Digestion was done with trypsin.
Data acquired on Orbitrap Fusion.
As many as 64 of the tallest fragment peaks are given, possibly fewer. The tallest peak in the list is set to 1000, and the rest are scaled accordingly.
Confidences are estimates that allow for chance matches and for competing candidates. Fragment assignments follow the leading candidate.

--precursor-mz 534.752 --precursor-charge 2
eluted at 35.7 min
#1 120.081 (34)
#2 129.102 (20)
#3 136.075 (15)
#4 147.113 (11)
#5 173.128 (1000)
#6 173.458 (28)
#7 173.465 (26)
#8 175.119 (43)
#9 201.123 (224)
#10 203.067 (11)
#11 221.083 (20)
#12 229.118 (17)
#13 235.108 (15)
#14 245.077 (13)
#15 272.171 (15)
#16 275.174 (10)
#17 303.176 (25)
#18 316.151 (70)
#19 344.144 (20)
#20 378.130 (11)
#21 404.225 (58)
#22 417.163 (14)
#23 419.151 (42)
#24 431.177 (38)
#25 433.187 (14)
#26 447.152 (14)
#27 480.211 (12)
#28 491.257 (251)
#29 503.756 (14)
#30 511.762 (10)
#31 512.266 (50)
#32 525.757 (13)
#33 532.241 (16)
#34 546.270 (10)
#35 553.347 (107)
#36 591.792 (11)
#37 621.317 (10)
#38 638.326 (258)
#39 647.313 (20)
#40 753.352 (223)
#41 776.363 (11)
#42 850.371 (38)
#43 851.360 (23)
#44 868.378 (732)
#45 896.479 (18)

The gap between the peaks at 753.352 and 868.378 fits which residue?
The spacing of 115.026 matches asparagine (N) with deamidation, whose residue mass is 115.027.

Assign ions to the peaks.
120.08 imm. F
173.13 a2
175.12 y1
201.12 b2
229.12 int(LN[Deamidated])
235.11 int(FS)
303.18 y2
316.15 b3
344.14 int(LN[Deamidated]D)
378.13 int(N[Deamidated]DF)
404.23 y3
431.18 b4
491.26 y4
638.33 y5
753.35 y6
850.37 y7-18
851.36 y7-17
868.38 y7

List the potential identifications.
- SLN[Deamidated]DFSTQR (confidence 0.99)

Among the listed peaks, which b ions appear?
b2, b3 and b4.

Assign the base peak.
The ion observed at m/z 173.128 is a2. It represents the first 2 residues (SL), charge 1+, minus CO.

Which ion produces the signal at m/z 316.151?
m/z 316.151 = b3; the first 3 residues (SLN), charge 1+.

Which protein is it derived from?
Myosin-6 (LOC100736765, A0A8D1WLE4), residues 1387 to 1395; it is shared, with other genes numbering 7.